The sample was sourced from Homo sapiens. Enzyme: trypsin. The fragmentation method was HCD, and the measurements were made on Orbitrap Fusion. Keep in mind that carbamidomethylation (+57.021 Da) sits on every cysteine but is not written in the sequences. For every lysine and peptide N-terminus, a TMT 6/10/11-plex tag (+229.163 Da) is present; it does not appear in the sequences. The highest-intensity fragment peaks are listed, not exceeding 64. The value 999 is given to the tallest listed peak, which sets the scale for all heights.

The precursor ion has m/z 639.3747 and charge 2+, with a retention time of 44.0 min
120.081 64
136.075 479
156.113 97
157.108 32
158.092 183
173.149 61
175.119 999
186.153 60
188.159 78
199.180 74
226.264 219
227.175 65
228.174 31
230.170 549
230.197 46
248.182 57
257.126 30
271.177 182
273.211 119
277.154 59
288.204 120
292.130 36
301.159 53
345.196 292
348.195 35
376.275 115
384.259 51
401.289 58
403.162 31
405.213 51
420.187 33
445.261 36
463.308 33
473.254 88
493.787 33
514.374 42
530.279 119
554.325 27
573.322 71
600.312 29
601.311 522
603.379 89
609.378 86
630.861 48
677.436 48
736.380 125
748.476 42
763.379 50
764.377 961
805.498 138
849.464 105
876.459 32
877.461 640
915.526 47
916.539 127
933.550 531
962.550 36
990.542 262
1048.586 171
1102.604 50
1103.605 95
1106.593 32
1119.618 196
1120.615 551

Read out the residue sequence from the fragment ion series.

Precursor neutral mass is 1276.735 Da (m/z 639.3747, charge state 2+).

y ladder from the C-terminus, baseline water + proton = 19.018:
y1 175.119: +156.101 = R
y2 288.204: +113.085 = L/I
y3 401.289: +113.085 = L/I
y4 514.374: +113.085 = L/I
y5 677.436: +163.062 = Y
y6 748.476: +71.040 = A
y7 805.498: +57.022 = G
y8 933.550: +128.052 = Q
Final y -> MH+: 344.19 = D with the terminal +229.16

b series, reading in from the N-terminus, initial value a proton (1.007):
b1 345.196: +344.189 = D with the terminal +229.16
b2 473.254: +128.058 = Q
b3 530.279: +57.025 = G
b4 601.311: +71.032 = A
b5 764.377: +163.066 = Y
b6 877.461: +113.084 = L/I
b7 990.542: +113.081 = L/I
From: last b ion; to: whole peptide (MH+ - H2O); difference: 269.19 = a gap that may be L/I + R (this step gives no order)

The peptide that matches is DQGAYLILR, with a calculated mass of 1276.734 Da. The masses do not tell L from I, so that choice is not read from the ladders.

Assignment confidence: secure
Assigned peaks:
mz,ion
136.075,Y immonium
157.108,y1-18
158.092,y1-17
175.119,y1
199.180,LI-28 internal
227.175,LI internal
230.170,tag ion
257.126,QGA internal
271.177,y2-17
277.154,YL internal
288.204,y2
292.130,GAY internal
345.196,b1
384.259,y3-17
401.289,y3
405.213,GAYL internal
420.187,QGAY internal
445.261,a2
473.254,b2
514.374,y4
530.279,b3
573.322,a4
601.311,b4
630.861,p-17(2+)
677.436,y5
736.380,a5
748.476,y6
764.377,b5
805.498,y7
849.464,a6
877.461,b6
916.539,y8-17
933.550,y8
962.550,a7
990.542,b7